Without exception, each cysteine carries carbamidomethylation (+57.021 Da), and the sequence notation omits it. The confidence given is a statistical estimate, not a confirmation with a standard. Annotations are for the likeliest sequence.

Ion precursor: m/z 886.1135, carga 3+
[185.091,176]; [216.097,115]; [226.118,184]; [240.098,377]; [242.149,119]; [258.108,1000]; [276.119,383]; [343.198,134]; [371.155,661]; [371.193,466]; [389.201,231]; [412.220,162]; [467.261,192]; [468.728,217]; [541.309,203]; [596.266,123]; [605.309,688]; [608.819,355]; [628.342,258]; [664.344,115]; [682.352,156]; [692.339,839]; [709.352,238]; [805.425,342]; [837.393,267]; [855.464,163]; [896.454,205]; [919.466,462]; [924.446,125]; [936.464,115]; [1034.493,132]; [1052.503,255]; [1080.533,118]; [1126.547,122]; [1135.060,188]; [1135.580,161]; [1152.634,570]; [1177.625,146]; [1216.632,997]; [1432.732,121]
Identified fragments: none
Interpretation: unassigned

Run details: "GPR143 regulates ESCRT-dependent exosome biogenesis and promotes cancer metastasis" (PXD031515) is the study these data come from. Sample organism: Homo sapiens. The study asks how the atypical GPCR GPR143 controls ESCRT-dependent exosome biogenesis and exosome cargo in cancer cells. Proteins from either purified exosomes or GPR143-FLAG immunoprecipitates were separated by SDS gel, sliced and analysed by LC-MS/MS. The runs appear to compare GPR143-overexpressing samples (O) with vector controls (V), two samples each cut into nine gel slices. Note that the instrument was Q Exactive.